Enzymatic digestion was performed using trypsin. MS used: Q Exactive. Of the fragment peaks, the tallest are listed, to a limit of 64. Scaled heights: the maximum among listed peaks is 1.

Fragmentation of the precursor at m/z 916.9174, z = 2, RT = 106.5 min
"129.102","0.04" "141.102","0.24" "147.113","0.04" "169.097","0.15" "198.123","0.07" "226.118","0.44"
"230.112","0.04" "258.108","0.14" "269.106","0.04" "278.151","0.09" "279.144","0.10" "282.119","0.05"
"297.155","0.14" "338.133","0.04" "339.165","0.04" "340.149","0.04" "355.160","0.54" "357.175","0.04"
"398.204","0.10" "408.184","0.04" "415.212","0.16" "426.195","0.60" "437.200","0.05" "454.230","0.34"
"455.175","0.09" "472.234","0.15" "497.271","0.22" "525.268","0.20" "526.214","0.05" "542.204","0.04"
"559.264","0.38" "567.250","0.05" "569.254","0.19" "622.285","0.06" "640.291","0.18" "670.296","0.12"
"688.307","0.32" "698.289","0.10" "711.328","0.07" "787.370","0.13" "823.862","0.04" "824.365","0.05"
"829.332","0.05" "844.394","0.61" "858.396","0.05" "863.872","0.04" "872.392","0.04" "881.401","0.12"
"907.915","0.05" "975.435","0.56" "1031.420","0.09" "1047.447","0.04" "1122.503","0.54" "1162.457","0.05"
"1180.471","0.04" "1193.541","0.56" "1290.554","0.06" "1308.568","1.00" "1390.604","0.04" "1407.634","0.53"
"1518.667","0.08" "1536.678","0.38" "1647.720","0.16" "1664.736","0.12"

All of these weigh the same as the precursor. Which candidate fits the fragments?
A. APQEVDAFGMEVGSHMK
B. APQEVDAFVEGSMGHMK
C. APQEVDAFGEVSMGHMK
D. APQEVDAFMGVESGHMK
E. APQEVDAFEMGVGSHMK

APQEVDAFMGVESGHMK, candidate D. Match counts for b and y ions: 20 for A, 19 for B, 19 for C, 23 for D and 19 for E.

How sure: almost certain
Assignments:
* 147.11 = y1
* 278.15 = y2
* 415.21 = y3
* 472.23 = y4
* 559.26 = y5
* 688.31 = y6
* 787.37 = y7
* 844.39 = y8
* 975.44 = y9
* 1122.50 = y10
* 1193.54 = y11
* 1308.57 = y12
* 1407.63 = y13
* 1536.68 = y14
* 1664.74 = y15
* 881.40 = y16++
* 169.10 = b2
* 297.16 = b3
* 426.20 = b4
* 525.27 = b5
* 640.29 = b6
* 711.33 = b7
* 858.40 = b8
* 129.10 = y1-H2O
* 670.30 = y6-H2O
* 1290.55 = y12-H2O
* 1390.60 = y13-NH3
* 1518.67 = y14-H2O
* 1647.72 = y15-NH3
* 823.86 = y15-H2O++
* 824.37 = y15-NH3++
* 872.39 = y16-H2O++
* 279.14 = b3-H2O
* 408.18 = b4-H2O
* 622.29 = b6-H2O
* 141.10 = a2
* 398.20 = a4
* 497.27 = a5
* 907.92 = prec-H2O++
* 198.12 = int. PQ-CO
* 226.12 = int. PQ
* 230.11 = int. QE-CO
* 258.11 = int. QE
* 269.11 = int. HM
* 282.12 = int. SGH
* 339.17 = int. QEV-H2O
* 355.16 = int. PQE
* 357.18 = int. QEV
* 454.23 = int. PQEV
* 569.25 = int. PQEVD